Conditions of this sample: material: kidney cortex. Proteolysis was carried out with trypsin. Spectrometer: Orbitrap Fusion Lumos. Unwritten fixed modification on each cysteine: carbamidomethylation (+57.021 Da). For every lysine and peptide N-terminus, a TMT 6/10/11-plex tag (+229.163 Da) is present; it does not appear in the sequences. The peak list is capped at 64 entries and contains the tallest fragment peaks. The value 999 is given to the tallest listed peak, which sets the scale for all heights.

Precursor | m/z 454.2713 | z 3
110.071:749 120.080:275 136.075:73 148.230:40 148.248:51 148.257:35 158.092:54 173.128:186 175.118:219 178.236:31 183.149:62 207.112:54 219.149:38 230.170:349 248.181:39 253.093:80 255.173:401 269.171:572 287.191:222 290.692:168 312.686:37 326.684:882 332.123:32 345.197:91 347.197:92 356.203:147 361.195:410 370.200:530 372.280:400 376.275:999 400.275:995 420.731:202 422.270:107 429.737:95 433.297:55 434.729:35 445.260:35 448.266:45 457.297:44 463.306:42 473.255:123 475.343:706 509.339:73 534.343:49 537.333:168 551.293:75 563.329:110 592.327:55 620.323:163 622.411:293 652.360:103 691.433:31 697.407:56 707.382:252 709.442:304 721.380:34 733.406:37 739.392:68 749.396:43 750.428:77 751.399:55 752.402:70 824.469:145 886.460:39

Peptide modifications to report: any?
No reportable modification.

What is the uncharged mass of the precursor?
Multiplying (m/z − 1.00728) by 3 gives a neutral mass of 1359.792 Da.

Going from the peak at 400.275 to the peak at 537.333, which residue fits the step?
The distance between the peaks is 137.058, which fits the residue mass of histidine (H), 137.059.

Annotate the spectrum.
y1 376.275
y2 475.343
y3 622.411
y4 709.442
y5 824.469
b1 287.191
b2 400.275
b3 537.333
b3(2+) 269.171
b4 652.360
b4(2+) 326.684
b5 739.392
b5(2+) 370.200
b6 886.460
y4-18 691.433
b5-18 721.380
b5-18(2+) 361.195
b6-18(2+) 434.729
a2 372.280
a3 509.339
precursor-18(3+) 448.266
internal HD 253.093
immonium H 110.071
immonium F 120.080
cleaved tag 230.170

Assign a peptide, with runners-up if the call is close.
1. GIHDSFVK (99%)